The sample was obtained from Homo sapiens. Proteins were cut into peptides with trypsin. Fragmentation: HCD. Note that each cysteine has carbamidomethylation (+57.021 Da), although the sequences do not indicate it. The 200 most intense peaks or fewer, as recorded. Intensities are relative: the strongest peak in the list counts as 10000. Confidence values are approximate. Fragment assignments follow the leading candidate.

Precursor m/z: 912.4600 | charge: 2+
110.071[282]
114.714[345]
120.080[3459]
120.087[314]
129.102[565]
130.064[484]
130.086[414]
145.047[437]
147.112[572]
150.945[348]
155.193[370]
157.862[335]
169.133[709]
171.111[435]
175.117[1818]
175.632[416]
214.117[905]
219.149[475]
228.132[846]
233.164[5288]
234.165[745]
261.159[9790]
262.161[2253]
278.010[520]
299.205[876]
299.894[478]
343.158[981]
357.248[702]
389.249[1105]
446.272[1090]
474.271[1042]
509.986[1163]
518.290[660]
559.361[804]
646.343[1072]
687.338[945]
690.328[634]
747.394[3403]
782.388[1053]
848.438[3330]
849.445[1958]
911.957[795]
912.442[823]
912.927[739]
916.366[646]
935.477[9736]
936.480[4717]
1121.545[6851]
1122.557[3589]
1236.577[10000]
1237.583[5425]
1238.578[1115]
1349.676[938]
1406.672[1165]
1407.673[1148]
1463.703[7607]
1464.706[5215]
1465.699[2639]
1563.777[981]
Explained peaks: 175.117 [y1] | 389.249 [y3] | 518.290 [y4] | 646.343 [y5] | 747.394 [y6] | 848.438 [y7] | 935.477 [y8] | 1121.545 [y9] | 1236.577 [y10] | 1349.676 [y11] | 1406.672 [y12] | 1463.703 [y13] | 261.159 [b2] | 474.271 [b5] | 233.164 [a2] | 446.272 [a5] | 171.111 [int. GL] | 214.117 [int. VGG] | 228.132 [int. GGL] | 343.158 [int. GGLD] | 120.080 [imm F] | 234.165 [a2 13C] | 262.161 [b2 13C] | 849.445 [y7 13C] | 936.480 [y8 13C] | 1122.557 [y9 13C] | 1237.583 [y10 13C] | 1238.578 [y10 13C2] | 1407.673 [y12 13C] | 1464.706 [y13 13C] | 1465.699 [y13 13C2]
Peptide matches:
* LFVGGLDWSTTQETLR isolated at M+1, probable
Formula: C82H127N21O26
Monoisotopic mass: 1821.9261 Da
Organism: Homo sapiens
Neutral mass: 1822.905 Da (M+1 peak)